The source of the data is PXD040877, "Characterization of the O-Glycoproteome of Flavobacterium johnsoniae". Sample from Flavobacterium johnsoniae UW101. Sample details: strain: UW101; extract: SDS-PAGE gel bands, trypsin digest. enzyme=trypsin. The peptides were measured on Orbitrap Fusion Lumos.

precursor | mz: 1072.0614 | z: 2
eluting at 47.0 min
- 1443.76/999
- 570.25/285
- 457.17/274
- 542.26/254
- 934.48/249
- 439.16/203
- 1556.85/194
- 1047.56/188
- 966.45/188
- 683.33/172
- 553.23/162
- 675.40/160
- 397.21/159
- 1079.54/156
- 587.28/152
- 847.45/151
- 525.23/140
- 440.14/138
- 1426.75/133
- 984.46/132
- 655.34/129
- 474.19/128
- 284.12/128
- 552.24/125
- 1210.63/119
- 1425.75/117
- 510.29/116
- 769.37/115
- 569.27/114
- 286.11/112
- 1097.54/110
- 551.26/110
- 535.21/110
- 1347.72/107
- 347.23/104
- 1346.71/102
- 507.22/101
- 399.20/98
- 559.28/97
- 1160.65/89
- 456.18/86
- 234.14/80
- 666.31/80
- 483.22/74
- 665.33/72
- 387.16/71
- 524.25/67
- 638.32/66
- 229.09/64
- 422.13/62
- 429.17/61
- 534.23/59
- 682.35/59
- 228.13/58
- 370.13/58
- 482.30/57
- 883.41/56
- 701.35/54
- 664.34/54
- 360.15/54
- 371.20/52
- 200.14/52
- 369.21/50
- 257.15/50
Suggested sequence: STGNNILPGEILSGDNTILSK [0.99]
Formula: C91H155N25O34 | Theoretical neutral mass: 2142.1168 Da | Precursor mass error: -4.0 ppm | Source protein: Cysteine--tRNA ligase (cysS, A5FHM5) | Location: 291-311 | Organism: Flavobacterium johnsoniae
Peak annotations: {"y14": 1443.76, "b6-NH3": 570.25, "b5-NH3": 457.17, "y9": 934.48, "y15": 1556.85, "y10": 1047.56, "b10-NH3": 966.45, "b7-NH3": 683.33, "y6": 675.40, "int. LPGE": 397.21, "b11-NH3": 1079.54, "b6": 587.28, "y8": 847.45, "y14-NH3": 1426.75, "b5": 474.19, "int. PGE": 284.12, "y14-H2O": 1425.75, "int. PGEIL": 510.29, "b6-H2O": 569.27, "int. GNN": 286.11, "y13 M+1": 1347.72, "y3": 347.23, "y13": 1346.71, "int. GNNI": 399.20, "a6": 559.28, "y11": 1160.65, "b5-H2O": 456.18, "y2": 234.14, "int. TGNN": 387.16, "int. NN": 229.09, "b7-H2O": 682.35, "int. NI": 228.13, "b4": 360.15, "int. NI-CO": 200.14}